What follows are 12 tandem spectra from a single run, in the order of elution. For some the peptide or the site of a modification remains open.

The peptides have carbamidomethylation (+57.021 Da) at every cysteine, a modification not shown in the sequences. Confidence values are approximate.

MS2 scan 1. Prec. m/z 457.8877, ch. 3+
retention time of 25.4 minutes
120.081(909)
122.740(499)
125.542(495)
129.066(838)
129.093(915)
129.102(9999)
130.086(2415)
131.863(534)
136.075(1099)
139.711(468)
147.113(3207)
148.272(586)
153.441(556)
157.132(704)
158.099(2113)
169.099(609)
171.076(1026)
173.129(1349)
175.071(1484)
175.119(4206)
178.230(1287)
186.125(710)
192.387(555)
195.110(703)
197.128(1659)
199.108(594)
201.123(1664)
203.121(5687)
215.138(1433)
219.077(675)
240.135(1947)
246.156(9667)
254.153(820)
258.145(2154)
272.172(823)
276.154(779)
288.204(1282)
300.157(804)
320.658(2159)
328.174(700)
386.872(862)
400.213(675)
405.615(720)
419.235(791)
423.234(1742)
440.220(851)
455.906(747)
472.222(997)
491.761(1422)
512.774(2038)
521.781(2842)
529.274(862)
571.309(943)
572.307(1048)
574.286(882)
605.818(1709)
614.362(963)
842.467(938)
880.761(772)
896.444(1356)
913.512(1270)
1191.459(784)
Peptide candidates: no reliable match

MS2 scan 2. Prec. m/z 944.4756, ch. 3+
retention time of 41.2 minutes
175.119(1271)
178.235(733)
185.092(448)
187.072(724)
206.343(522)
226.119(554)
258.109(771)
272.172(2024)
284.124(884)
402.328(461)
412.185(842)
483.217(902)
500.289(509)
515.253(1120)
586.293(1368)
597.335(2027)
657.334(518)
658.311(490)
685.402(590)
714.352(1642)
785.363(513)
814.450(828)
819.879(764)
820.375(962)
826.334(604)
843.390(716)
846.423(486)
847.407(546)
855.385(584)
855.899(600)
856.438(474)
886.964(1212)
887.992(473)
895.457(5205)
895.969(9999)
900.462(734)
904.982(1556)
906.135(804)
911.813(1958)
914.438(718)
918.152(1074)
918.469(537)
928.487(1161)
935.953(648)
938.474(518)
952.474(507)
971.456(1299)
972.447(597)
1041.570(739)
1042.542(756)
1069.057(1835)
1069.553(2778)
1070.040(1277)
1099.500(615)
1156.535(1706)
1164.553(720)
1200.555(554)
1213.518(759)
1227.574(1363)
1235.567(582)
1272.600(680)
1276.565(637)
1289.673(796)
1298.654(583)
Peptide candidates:
1. MGWGAPLLSRMLHGPGQAGETSPVPER 55%
Peak assignments:
y1 175.119
int. GAP 226.119
int. AGE 258.109
y4 500.289
y5 597.335
b12(2+) 657.334
b17(2+) 895.457
precursor-H2O(3+) 938.474
a10 1041.570
b10 1069.553
y12 1227.574

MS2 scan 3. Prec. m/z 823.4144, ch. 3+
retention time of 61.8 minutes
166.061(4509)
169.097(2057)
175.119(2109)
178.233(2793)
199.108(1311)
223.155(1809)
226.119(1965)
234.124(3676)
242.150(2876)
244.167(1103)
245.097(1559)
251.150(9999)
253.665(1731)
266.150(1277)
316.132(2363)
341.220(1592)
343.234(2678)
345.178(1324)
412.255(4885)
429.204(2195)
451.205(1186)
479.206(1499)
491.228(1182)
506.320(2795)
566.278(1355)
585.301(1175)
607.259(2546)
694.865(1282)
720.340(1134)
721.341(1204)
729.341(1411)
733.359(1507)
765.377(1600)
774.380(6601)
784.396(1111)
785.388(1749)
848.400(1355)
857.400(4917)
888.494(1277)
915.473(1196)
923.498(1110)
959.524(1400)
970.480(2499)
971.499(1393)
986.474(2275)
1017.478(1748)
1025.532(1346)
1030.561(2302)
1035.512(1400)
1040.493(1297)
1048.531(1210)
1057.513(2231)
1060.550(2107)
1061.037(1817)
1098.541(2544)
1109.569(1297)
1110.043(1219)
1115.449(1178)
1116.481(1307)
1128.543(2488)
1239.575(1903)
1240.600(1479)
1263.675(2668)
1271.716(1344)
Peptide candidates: no peptide assigned

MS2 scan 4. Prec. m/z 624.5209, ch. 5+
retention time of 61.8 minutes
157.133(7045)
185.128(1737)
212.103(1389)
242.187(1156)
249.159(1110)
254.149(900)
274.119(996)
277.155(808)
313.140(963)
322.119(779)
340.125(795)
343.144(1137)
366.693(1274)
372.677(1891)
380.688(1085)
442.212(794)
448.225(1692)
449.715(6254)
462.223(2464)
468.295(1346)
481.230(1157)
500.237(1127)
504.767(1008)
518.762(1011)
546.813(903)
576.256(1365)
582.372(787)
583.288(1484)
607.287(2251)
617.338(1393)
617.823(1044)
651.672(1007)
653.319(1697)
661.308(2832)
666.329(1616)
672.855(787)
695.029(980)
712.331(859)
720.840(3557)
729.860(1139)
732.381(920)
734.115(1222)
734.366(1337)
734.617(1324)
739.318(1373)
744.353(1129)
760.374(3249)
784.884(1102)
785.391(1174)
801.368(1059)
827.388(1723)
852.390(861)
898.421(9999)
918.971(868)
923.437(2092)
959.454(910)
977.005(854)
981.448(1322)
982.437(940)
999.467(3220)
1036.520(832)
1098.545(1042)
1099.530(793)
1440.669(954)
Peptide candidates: not identified
Seems to contain ions of: ALSDHHVYLEGTLLKPNMVTPGHACTQK [z=5] - b2 185.128, y5 607.287, b6 661.308, b7 760.374, y7 801.368, y8 898.421, b8 923.437, y9 999.467, b9 1036.520, y13 1440.669

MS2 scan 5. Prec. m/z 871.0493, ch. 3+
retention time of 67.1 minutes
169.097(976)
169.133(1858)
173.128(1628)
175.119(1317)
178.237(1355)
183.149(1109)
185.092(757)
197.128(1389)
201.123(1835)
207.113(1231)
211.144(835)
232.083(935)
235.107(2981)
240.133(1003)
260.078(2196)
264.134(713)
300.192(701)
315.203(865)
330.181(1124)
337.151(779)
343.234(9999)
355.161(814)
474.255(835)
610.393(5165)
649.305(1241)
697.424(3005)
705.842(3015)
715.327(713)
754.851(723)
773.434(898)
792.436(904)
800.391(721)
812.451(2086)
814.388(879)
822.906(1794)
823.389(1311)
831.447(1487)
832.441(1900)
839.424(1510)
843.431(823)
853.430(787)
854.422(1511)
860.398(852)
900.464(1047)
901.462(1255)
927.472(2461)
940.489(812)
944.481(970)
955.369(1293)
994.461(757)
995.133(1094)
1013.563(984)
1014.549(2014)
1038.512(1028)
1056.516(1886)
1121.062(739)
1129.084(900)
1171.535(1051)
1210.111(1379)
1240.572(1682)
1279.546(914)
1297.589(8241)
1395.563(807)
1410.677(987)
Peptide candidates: no reliable match

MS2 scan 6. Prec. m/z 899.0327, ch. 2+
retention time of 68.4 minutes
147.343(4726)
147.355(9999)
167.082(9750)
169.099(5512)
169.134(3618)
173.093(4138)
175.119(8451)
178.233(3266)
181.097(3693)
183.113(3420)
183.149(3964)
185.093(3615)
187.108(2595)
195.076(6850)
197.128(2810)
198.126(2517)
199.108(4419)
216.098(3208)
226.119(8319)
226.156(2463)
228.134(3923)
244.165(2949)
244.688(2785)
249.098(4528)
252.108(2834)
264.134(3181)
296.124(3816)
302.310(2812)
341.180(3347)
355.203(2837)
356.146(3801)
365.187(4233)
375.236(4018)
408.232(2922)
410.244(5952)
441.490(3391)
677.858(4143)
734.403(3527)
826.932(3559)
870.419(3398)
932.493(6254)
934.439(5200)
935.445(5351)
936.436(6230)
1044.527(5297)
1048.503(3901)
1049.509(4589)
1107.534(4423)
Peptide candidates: unassigned

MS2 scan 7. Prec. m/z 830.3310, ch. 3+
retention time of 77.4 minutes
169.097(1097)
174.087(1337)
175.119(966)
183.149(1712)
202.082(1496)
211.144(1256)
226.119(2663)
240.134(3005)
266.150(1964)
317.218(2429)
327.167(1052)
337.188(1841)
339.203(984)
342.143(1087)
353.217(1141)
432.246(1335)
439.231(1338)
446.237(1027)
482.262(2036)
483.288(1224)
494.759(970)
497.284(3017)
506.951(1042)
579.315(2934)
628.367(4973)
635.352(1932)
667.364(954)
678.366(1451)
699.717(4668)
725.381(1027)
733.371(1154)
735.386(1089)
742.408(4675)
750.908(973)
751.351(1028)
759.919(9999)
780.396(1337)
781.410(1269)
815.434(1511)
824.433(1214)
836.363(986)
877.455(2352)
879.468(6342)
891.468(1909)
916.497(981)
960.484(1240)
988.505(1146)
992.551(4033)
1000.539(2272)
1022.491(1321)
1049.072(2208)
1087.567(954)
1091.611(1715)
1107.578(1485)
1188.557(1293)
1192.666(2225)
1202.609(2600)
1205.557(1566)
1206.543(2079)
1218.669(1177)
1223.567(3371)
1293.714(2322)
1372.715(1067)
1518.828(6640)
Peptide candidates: unknown

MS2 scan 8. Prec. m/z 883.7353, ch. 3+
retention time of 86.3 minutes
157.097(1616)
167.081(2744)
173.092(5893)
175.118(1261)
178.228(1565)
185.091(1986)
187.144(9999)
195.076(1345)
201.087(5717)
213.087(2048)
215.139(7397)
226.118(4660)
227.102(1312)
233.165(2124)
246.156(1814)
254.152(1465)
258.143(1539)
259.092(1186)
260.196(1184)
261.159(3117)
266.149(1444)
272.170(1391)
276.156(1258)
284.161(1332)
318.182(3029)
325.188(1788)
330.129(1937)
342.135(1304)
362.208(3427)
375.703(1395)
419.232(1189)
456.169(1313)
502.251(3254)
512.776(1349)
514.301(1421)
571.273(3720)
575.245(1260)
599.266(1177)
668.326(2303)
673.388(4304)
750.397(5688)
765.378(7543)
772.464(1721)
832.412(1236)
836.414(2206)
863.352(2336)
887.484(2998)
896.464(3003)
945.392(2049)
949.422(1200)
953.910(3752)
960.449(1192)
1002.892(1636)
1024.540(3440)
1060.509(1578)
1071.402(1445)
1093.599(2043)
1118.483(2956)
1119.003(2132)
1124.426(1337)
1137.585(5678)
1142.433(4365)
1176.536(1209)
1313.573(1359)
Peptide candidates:
1. TLFLGIPDENFEDHSAPPS(+79.97)PEEK 90%
Error: +5.9 ppm
Protein: Mitogen-activated protein kinase kinase kinase 5 (Map3k5, O35099)
Protein positions: 1022-1044
Peak assignments:
a2 187.144
b2 215.139
y2-H2O 258.143
int. APP 266.149
y2 276.156
int. FLG 318.182
b3 362.208
int. PDEN 456.169
y4 502.251
b5-H2O 514.301
y5-H3PO4 571.273
y6-H3PO4 668.326
y7-H3PO4 765.378
y8-H3PO4 836.414
y7 863.352
y17-H3PO4(2+) 953.910
y17(2+) 1002.892
y10-H3PO4 1060.509

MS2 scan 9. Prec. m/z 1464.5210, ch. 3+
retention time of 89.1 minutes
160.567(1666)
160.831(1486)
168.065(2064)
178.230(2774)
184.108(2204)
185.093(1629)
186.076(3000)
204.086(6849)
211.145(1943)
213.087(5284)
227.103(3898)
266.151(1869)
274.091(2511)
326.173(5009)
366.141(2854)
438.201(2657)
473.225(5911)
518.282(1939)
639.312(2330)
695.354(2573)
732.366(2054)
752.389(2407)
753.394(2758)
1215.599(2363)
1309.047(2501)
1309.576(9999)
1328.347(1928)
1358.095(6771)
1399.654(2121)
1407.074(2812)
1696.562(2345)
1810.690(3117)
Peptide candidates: unassigned

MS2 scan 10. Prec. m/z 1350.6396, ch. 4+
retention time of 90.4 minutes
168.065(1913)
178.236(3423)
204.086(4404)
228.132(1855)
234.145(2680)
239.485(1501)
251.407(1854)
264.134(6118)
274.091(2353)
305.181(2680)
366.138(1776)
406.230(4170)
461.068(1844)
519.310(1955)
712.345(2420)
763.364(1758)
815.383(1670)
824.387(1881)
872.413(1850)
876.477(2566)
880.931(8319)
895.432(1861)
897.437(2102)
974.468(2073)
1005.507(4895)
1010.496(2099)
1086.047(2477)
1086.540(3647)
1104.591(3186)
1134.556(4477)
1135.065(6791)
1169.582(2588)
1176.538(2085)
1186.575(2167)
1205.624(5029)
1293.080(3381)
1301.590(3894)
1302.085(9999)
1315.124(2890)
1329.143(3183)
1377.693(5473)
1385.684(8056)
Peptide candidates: no confident match

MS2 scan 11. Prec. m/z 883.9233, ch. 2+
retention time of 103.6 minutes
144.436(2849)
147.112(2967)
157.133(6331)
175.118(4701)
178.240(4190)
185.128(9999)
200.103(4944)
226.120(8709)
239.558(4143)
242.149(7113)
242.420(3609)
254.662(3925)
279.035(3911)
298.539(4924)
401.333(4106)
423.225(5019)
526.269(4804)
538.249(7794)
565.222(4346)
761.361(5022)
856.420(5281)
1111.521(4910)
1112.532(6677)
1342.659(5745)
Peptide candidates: not identified

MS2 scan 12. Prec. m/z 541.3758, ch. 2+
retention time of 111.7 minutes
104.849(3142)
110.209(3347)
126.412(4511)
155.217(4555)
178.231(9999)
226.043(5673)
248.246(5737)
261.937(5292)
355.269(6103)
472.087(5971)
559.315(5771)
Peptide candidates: unknown

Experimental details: Species: Mus musculus. Sample conditions: strain: C57; material: sensorimotor cortex homogenate; treatment: alpha-synuclein preformed fibrils; time: 3 months post-injection; extract: phosphopeptide enrichment (PolyMAC). Enzyme: trypsin. The spectra come from Orbitrap Fusion Lumos, and fragmentation was by HCD.